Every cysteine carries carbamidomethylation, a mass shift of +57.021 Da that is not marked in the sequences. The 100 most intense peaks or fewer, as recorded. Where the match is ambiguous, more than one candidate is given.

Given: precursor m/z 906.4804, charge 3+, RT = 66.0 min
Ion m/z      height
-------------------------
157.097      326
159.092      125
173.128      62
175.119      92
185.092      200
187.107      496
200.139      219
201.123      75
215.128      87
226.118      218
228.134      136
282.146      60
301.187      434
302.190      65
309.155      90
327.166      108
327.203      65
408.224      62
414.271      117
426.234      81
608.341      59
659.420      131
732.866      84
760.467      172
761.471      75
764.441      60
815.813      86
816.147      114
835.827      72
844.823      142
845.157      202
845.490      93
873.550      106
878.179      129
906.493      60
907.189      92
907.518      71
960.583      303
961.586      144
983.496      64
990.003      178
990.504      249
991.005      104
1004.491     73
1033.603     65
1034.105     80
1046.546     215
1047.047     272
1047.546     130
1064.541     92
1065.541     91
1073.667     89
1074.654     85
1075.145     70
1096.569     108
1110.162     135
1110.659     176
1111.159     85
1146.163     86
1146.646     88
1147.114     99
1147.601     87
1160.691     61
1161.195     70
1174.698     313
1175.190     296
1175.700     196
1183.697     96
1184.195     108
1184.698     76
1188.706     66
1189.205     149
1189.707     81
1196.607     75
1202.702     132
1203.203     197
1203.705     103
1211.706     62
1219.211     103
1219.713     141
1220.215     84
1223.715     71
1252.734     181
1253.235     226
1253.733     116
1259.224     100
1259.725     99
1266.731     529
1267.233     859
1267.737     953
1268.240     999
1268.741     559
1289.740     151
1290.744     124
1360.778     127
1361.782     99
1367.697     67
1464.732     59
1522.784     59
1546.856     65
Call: LSPQTVLGSAGCWADTLSLTGSIKVR [near certain, 99%]
Modified residues: only the fixed ones
Chemical formula: C118H197N33O38S
Monoisotopic mass: 2716.4218 Da
Matched intensity: 22%
Backbone bonds with an ion: 13 of 25
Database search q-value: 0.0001
Protein match: Proteasome subunit beta type-1 (Prosbeta6, P40304)
Location: 66-91
Precursor neutral mass: 2716.419 Da
Order not shown by the fragments: L1-S2, P3-Q4, T5-V6, G8-C12, D15-T16, G21-V25
Annotation: W immonium at 159.092, a2+ at 173.128, y1+ at 175.119, b2+ at 201.123, int PQT-H2O at 309.155, int PQT at 327.166, b4-H2O+ at 408.224, b4+ at 426.234, b6-H2O+ at 608.341, y6+ at 659.420, y7+ at 760.467, y7+ isotope at 761.471, y8+ at 873.550, y9+ at 960.583, y9+ isotope at 961.586, y19++ at 990.003, y19++ isotope at 990.504, y19++ 2nd isotope at 991.005, y20++ at 1046.546, y20++ isotope at 1047.047, y20++ 2nd isotope at 1047.546, y10+ at 1073.667, y12+ at 1289.740, y12+ isotope at 1290.744, y13+ at 1360.778, y13+ isotope at 1361.782, y14+ at 1546.856

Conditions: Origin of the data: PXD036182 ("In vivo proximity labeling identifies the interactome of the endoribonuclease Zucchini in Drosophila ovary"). The sample was obtained from Drosophila melanogaster. Recorded for this sample: material: ovary; genotype: transgenic Zucchini-TurboID; treatment: bait: Zucchini-TurboID; extract: streptavidin-enriched biotinylated peptides. Digested with trypsin. The fragmentation method was HCD, and the measurements were made on Orbitrap Eclipse.